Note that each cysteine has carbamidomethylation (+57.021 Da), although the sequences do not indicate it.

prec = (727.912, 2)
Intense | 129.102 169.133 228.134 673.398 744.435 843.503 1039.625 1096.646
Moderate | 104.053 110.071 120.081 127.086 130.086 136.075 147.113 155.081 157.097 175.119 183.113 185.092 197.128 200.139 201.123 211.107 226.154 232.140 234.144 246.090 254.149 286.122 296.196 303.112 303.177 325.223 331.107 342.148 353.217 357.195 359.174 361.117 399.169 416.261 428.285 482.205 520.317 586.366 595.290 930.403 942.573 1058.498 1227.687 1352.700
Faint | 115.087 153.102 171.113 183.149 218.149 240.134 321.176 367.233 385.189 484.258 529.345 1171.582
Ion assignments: 175.12 (y(1)); 232.14 (y(2)); 303.18 (y(3)); 416.26 (y(4)); 529.35 (y(5)); 586.37 (y(6)); 673.40 (y(7)); 744.44 (y(8)); 843.50 (y(9)); 942.57 (y(10)); 1039.63 (y(11)); 520.32 (y(11)²⁺); 1096.65 (y(12)); 1227.69 (y(13)); 228.13 (b(2)); 359.17 (b(3)); 211.11 (b(2)-NH3); 342.15 (b(3)-NH3); 399.17 (b(4)-NH3); 595.29 (b(6)-NH3); 200.14 (a(2)); 127.09 (internal GP-CO); 155.08 (internal GP); 169.13 (internal PV-CO); 171.11 (internal VA); 197.13 (internal PV); 246.09 (internal NM); 254.15 (internal GPV); 286.12 (internal MGP); 296.20 (internal PVV); 303.11 (internal NMG); 353.22 (internal GPVV); 367.23 (internal PVVA); 385.19 (internal MGPV); 104.05 (imm M)
Possible identities:
#1 LNMGPVVASGILAGR [99%]
Modifications: none
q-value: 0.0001
Observed mass: 1453.809 Da
Residues whose order the peaks leave open: L1-N2
Probably co-isolated: SPMQM(ox)FASIIKEEYSTSSK, 3+, precursor 727.35. Ions: 147.11 (y(1)); 185.09 (b(2)); 234.14 (y(2)); 321.18 (y(3)); 930.40 (y(8)); 1058.50 (y(9)); 1171.58 (y(10))

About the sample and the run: Sample details: organism: SEM1b microbial consortium (Ruminiclostridium thermocellum, Coprothermobacter proteolyticus, Methanothermobacter thermautotrophicus and others); material: cells from culture; medium: spruce cellulose medium; time: 13 h. Digestion of the proteins employed trypsin. MS/MS on Q Exactive, fragmentation by HCD.